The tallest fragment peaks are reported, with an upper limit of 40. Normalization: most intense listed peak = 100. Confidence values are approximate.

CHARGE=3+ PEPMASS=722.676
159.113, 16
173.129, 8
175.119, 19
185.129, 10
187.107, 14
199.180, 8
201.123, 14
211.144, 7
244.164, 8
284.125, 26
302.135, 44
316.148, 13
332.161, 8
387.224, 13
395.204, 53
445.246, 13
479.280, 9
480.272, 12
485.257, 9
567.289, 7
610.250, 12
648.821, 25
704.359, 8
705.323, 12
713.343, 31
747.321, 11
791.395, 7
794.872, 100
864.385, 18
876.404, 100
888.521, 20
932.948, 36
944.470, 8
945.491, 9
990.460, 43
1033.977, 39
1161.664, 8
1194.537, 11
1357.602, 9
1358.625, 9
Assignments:
mz,ion
159.113,a2
175.119,y1
187.107,b2
284.125,b3-H2O
302.135,b3
316.148,int. SDL
395.204,y3
567.289,y9++
648.821,y10++
713.343,y11++
794.872,y12++
864.385,y7
876.404,y13++
932.948,y14++
990.460,y15++
1033.977,y16++
Match: VSDLYYEYIRPQEN[Deamidated]GYR
Confidence in the match: 0.95
Mods: deamidation on N14
Monoisotopic mass: 2165.0065 Da
Explained intensity: 71%
Cleavages seen: 11 of 16
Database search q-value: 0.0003
Neutral mass: 2165.006 Da

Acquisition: The sample under study is from Maribacter sp. MAR_2009_72. Experimental condition: strain: MAR_2009_72 (DSM 29384); material: cells; medium: HaHa_100V with 0.3 g/L casamino acids; treatment: galactose; dose: 2 g/L; time: harvest at OD600 0.25. Proteins were subjected to digestion with trypsin. Tandem mass spectra were obtained on Q Exactive HF by means of HCD fragmentation.